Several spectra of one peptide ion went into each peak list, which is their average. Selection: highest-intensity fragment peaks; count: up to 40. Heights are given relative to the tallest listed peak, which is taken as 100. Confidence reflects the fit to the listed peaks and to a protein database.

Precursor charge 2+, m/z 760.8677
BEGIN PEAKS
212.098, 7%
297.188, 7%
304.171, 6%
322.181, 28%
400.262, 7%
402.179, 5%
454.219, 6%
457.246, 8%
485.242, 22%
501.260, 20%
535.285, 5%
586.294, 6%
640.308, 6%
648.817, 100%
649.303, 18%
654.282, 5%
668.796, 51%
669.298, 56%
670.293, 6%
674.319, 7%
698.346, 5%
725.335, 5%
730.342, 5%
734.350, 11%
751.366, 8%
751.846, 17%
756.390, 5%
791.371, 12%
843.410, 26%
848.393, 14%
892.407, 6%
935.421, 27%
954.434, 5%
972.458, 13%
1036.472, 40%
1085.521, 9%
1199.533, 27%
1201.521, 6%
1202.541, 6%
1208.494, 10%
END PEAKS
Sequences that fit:
1) AIHYTSGGPWFER, probability 99%
Modified residues: none; Matched intensity: 54%; Bond coverage: 8 of 12; Order taken from the database: P9-R13
Fragment matches:
BEGIN PEAKS
212.098, 7% internal GGP
297.188, 7% unknown
304.171, 6% b_3-H2O
322.181, 28% b_3
400.262, 7% unknown
402.179, 5% unknown
454.219, 6% unknown
457.246, 8% a_4
485.242, 22% b_4
501.260, 20% unknown
535.285, 5% unknown
586.294, 6% b_5
640.308, 6% unknown
648.817, 100% unknown
649.303, 18% unknown
654.282, 5% unknown
668.796, 51% y_11(2+)
669.298, 56% y_11(2+) isotope
670.293, 6% unknown
674.319, 7% unknown
698.346, 5% unknown
725.335, 5% y_12(2+)
730.342, 5% b_7
734.350, 11% y_5
751.366, 8% unknown
751.846, 17% p-H2O(2+)
756.390, 5% unknown
791.371, 12% y_6
843.410, 26% unknown
848.393, 14% y_7
892.407, 6% unknown
935.421, 27% y_8
954.434, 5% unknown
972.458, 13% unknown
1036.472, 40% y_9
1085.521, 9% unknown
1199.533, 27% y_10
1201.521, 6% unknown
1202.541, 6% unknown
1208.494, 10% unknown
END PEAKS

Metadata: The sample derives from Zea mays. The spectra were recorded with CID fragmentation.